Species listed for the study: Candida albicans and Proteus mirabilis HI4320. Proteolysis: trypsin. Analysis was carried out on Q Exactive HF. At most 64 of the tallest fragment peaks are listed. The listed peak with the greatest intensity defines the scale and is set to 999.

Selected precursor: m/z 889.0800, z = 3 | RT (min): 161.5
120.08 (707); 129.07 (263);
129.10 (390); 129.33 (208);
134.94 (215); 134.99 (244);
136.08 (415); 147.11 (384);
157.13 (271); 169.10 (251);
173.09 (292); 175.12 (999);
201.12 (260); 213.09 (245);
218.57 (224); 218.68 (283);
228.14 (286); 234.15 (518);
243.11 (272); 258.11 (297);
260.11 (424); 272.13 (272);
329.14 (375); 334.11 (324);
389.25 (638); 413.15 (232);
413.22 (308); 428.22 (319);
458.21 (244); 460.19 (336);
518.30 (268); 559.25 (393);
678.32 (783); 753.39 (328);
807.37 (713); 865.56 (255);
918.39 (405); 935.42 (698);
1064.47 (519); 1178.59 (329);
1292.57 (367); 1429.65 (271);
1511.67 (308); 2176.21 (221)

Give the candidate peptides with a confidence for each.
MGAEAVQNLLQSMDLEQEC[Carbamidomethyl]ETLR - firm, 99%

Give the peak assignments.
175.12: y(1), 389.25: y(3), 518.30: y(4), 678.32: y(5), 807.37: y(6), 935.42: y(7), 1064.47: y(8), 1292.57: y(10), 260.11: b(3), 460.19: b(5), 559.25: b(6), 918.39: y(7)-NH3, 129.07: internal GA, 228.14: internal VQ, 243.11: internal QN, 258.11: internal EQ, 272.13: internal AEA, 329.14: internal GAEA, 334.11: internal SMD, 413.22: internal AVQN

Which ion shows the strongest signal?
The ion at m/z 175.12 is y(1), corresponding to the last residue (R), charge 1+.

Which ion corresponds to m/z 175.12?
At m/z 175.12 the ion is y(1), which denotes the last residue (R), charge 1+.

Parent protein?
DNA-directed RNA polymerase subunit beta' (rpoC, B4EYU8, Proteus mirabilis), residues 180 to 202.

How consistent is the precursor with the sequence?
Calculated m/z 889.0804 implies an error of -0.4 ppm.